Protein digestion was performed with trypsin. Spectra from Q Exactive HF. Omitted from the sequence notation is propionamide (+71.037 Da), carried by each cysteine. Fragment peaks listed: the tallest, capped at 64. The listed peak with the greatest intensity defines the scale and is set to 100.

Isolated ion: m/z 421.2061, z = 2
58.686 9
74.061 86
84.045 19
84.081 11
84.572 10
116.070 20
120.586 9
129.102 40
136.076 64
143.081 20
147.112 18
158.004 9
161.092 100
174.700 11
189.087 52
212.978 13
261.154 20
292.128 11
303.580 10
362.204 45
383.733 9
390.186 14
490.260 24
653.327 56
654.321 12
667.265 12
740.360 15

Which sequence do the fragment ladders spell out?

A precursor at m/z 421.2061 with charge 2+ means a neutral mass of 840.398 Da.

y series | from C-terminus | start H2O + H+ (19.018):
y1 147.112: +128.094 = K
y2 261.154: +114.042 = N
y3 362.204: +101.050 = T
y4 490.260: +128.056 = Q
y5 653.327: +163.067 = Y
y6 740.360: +87.033 = S
Last y -> MH+ (whole peptide): 101.04 = T

This spectrum was matched to TSYQTNK, which has a computed mass of 840.398 Da.

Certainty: near certain, 99%
Peak assignments: 74.061 is a1+, 84.045 is Q-NH3 immonium, 84.081 is K-NH3 immonium, 129.102 is y1-H2O+, 136.076 is Y immonium, 147.112 is y1+, 161.092 is a2+, 189.087 is b2+, 261.154 is y2+, 292.128 is internal YQ, 362.204 is y3+, 490.260 is y4+, 653.327 is y5+, 740.360 is y6+